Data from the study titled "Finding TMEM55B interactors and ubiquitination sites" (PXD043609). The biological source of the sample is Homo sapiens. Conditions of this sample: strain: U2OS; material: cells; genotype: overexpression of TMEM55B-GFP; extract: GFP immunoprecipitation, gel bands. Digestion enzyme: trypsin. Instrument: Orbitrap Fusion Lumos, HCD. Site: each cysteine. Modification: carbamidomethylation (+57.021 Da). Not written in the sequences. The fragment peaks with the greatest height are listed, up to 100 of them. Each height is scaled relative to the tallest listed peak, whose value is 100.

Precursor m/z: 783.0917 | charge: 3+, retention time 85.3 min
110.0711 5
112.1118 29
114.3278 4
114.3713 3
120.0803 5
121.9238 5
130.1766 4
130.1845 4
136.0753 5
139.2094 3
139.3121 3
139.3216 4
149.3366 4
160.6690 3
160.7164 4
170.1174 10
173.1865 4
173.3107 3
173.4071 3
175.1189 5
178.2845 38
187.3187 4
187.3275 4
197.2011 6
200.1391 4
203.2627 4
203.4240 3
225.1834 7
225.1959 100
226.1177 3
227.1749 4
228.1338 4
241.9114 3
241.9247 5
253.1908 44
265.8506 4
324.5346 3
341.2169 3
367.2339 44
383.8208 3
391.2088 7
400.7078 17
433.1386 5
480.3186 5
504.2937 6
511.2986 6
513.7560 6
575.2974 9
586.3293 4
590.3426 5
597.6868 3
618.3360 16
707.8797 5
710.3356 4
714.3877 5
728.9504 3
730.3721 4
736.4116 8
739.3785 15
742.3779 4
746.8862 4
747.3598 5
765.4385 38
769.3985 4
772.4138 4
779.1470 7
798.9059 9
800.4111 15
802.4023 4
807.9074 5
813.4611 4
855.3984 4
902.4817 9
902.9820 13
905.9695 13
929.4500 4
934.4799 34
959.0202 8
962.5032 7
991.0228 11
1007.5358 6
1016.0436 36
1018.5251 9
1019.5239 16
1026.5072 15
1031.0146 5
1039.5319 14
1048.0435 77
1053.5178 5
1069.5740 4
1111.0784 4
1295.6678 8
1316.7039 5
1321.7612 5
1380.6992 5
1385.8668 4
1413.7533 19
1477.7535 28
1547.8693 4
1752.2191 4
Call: (+26)-IINLGPVHPGPLSPEPQPM(ox)GVR
Match confidence: medium, 80%
Competing matches: none
Neutral mass: 2346.253 Da
Annotated peaks:
y1	175.1189
y5	575.2974
y7	800.4111
y7²⁺	400.7078
y8	929.4500
y9	1026.5072
y9²⁺	513.7560
y13	1380.6992
y14	1477.7535
y14²⁺	739.3785
y15²⁺	807.9074
y17²⁺	905.9695
y18²⁺	934.4799
y19²⁺	991.0228
y20²⁺	1048.0435
b2	253.1908
b3	367.2339
b4	480.3186
b13	1321.7612
b15	1547.8693
y5-CH4SO	511.2986
y7-CH4SO	736.4116
y9-CH4SO	962.5032
y13-CH4SO	1316.7039
y14-CH4SO	1413.7533
y14-H2O²⁺	730.3721
y15-H2O²⁺	798.9059
y18-CH4SO²⁺	902.4817
y19-CH4SO²⁺	959.0202
y20-CH4SO²⁺	1016.0436
y20-NH3²⁺	1039.5319
b10-NH3²⁺	504.2937
a1	112.1118
a2	225.1959
internal IN-CO	200.1391
internal PQ	226.1177
internal IN	228.1338
internal INL	341.2169
internal GPVH	391.2088
imm. H	110.0711
y18-CH4SO²⁺ 13C	902.9820